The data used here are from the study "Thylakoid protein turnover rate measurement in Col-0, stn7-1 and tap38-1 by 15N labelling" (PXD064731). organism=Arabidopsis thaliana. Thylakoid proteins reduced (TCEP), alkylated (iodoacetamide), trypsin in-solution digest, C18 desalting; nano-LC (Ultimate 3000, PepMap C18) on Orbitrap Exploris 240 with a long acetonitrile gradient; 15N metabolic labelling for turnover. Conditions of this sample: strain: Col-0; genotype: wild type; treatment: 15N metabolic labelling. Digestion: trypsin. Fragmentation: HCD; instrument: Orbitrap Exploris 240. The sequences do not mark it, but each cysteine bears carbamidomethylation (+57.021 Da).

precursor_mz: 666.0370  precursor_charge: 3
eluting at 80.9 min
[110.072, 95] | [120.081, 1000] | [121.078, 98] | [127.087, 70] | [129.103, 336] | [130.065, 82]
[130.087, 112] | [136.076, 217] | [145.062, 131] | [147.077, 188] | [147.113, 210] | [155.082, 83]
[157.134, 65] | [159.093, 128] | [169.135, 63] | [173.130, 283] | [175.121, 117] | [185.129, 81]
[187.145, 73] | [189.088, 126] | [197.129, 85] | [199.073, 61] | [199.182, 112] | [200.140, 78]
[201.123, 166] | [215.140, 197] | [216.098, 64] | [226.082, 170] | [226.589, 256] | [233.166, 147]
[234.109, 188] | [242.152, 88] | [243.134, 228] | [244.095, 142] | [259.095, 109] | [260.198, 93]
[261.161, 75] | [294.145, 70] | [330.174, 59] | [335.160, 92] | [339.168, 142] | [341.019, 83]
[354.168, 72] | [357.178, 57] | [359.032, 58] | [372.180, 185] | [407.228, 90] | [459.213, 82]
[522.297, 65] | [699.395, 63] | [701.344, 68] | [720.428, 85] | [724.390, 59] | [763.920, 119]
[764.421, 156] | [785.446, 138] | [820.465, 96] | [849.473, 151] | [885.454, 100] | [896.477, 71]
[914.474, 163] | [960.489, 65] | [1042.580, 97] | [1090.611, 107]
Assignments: y1-18 = 129.103; y1-17 = 130.087; y1 = 147.113; a2 = 216.098; b2-18 = 226.082; b2 = 244.095; y2 = 260.198; b3-18 = 339.168; internal IEE-18 = 354.168; b3 = 357.178; internal IEE = 372.180; y12^2 = 699.395; y13^2 = 763.920; y13^2 iso1 = 764.421; y7 = 785.446; y14^2 = 820.465; y8-18 = 896.477; y8 = 914.474; y9 = 1042.580
Rank 1: ENLIEELLKEPDELAIK
Confidence: 99%
Calculated mass: 1995.0776 Da
Error: +5.8 ppm
Share of listed intensity explained: 30%
Bond coverage: 9 of 16
Neutral mass: 1995.089 Da
Residues the ladder does not order: E1-N2, E6-L8, P11-A15